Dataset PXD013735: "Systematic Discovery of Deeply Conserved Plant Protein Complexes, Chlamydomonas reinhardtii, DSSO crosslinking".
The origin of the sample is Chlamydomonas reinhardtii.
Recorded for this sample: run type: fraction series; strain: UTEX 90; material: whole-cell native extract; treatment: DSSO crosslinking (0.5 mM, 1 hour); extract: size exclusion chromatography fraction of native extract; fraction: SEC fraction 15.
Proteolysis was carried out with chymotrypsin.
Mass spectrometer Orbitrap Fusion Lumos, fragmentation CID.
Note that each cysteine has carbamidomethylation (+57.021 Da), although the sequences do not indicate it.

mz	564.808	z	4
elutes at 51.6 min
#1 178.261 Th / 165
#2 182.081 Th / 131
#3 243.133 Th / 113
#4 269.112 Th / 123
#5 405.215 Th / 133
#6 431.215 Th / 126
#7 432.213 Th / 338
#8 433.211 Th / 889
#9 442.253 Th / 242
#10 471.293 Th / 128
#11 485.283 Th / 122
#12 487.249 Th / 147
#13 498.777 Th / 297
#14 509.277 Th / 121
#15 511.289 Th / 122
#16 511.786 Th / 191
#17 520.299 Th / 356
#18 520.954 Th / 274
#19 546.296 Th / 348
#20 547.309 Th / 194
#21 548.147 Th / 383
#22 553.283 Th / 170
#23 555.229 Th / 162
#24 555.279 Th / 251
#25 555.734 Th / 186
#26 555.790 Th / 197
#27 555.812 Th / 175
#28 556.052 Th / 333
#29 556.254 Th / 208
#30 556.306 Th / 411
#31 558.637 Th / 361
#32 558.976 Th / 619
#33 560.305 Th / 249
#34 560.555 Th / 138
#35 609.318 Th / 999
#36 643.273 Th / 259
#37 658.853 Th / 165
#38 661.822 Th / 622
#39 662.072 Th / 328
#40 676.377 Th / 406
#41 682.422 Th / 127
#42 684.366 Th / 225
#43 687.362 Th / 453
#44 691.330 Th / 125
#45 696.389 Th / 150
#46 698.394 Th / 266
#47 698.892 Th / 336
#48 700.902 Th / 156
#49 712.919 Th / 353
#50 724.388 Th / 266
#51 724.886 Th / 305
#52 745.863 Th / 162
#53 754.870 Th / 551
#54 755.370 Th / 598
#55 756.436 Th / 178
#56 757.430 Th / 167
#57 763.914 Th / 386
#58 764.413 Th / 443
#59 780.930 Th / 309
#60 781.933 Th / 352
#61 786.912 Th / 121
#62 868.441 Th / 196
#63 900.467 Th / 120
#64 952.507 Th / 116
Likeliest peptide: ARIVLENSGVAEPQNIRDKF - 0.90
Calculated monoisotopic mass: 2255.2022 Da; Matched intensity: 22%; Bonds covered: 6 of 19; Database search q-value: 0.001; From protein: CobW/HypB/UreG nucleotide-binding domain-containing protein (CHLRE_09g407016v5, A0A2K3DFB7)
Peak labels: y10++ (609.32) | y12++ (687.36) | b10++ (520.30) | b14-NH3++ M+1 (724.89) | b14-NH3++ (724.39) | precursor-H2O++++ (560.31) | b8++ (442.25) | b10-NH3++ (511.79) | b11++ (555.81) | y11++ (658.85) | precursor-NH3++++ (560.56) | b6+ (682.42) | b10-H2O++ (511.29) | y8++ (509.28)